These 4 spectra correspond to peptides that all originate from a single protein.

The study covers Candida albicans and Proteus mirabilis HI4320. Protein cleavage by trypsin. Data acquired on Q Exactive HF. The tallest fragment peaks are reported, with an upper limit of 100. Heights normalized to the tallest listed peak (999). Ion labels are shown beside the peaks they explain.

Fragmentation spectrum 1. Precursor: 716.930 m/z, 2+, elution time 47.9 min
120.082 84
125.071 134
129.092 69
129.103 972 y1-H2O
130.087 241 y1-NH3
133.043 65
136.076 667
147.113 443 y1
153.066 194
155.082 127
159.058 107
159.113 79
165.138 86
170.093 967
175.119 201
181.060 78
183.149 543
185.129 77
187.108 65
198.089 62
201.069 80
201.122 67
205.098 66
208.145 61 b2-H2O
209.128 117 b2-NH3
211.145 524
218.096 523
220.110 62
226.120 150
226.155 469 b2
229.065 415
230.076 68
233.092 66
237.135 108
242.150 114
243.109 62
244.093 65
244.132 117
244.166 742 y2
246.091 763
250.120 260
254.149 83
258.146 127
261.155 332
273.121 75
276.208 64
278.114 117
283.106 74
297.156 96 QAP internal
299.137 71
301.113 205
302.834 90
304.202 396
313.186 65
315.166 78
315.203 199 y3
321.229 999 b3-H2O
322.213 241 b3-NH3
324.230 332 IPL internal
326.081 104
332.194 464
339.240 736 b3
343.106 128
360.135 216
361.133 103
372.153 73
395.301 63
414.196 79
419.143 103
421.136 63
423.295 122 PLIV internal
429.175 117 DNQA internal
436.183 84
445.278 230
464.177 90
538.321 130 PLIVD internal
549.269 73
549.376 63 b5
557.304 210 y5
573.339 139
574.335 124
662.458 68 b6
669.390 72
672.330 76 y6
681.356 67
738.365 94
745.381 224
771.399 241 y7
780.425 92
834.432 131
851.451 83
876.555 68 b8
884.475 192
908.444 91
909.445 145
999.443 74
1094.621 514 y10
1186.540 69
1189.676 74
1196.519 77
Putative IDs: {"KPIPLIVDNQAPK": "almost certain"}
Probable co-eluting peptide: NMNYYGDGAIANK (2+, m/z 715.82): 246.091 [b2], 261.155 [y2], 332.194 [y3], 360.135 [b3], 445.278 [y4], 573.339 [y6], 745.381 [y8], 908.444 [y9]

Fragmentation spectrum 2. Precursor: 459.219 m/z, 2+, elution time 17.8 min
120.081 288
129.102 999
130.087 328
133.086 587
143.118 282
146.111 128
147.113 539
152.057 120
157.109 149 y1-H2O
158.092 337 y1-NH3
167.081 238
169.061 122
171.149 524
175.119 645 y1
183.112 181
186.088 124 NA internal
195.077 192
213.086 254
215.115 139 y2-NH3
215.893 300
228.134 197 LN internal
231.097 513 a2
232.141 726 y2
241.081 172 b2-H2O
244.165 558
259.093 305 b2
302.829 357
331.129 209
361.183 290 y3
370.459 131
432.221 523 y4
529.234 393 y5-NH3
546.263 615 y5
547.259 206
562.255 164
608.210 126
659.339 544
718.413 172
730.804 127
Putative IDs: {"EELNAEGR": "almost certain"}

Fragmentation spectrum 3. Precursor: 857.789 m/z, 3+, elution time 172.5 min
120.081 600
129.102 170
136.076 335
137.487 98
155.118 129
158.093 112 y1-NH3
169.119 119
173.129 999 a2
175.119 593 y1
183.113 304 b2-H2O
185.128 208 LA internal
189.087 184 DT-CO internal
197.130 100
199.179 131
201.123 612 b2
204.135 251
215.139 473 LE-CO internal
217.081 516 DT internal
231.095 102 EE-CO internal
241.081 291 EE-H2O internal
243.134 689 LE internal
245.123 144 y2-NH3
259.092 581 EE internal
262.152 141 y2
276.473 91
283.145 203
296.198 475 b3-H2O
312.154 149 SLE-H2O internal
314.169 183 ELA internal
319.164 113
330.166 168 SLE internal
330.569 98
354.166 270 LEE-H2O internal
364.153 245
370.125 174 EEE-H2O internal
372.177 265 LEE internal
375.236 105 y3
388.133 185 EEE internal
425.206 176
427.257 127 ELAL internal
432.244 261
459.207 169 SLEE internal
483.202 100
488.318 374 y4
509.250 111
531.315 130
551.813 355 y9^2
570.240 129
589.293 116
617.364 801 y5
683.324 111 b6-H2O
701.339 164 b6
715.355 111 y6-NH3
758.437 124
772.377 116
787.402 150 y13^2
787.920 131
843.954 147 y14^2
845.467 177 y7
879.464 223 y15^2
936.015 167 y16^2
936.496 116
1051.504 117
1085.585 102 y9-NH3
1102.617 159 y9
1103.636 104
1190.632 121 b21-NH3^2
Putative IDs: {"LSLEEELALLENDTRLDELLSR": "almost certain"}

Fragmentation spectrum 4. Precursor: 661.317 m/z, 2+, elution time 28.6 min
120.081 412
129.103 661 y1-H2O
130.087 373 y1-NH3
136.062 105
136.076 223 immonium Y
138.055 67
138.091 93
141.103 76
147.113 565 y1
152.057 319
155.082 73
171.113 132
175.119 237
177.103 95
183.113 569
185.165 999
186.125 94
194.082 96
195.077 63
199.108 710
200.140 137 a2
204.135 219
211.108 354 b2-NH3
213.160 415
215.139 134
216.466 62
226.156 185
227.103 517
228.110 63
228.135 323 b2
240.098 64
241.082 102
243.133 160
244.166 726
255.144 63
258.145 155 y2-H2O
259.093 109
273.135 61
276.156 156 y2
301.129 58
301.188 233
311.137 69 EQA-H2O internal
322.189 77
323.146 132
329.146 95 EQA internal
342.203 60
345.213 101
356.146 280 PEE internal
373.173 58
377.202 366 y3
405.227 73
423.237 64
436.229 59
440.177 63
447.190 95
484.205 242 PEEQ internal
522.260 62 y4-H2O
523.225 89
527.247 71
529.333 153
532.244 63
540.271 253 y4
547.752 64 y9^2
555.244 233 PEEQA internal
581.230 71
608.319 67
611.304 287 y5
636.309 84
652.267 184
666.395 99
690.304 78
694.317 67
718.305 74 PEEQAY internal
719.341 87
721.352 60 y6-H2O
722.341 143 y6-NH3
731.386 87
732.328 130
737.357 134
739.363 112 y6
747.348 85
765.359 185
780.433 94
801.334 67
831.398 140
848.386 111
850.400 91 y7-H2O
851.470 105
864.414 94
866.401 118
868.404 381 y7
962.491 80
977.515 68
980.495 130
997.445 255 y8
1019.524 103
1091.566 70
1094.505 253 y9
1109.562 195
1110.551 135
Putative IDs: {"LNPEEQAYTEK": "almost certain"}
Probable co-eluting peptide: VLEEANHALTPK (2+, m/z 661.36): 213.160 [b2], 244.166 [y2], 342.203 [b3], 345.213 [y3], 529.333 [y5], 666.395 [y6], 780.433 [y7], 851.470 [y8], 1109.562 [y10]

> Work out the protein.
Der GTPase-activating protein YihI (yihI, B4EZM0, Proteus mirabilis).

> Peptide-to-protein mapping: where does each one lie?
EELNAEGR (18-25), KPIPLIVDNQAPK (65-77), LSLEEELALLENDTRLDELLSR (93-114), LNPEEQAYTEK (121-131).

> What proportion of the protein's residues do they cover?
Coverage 33% (54/166 residues).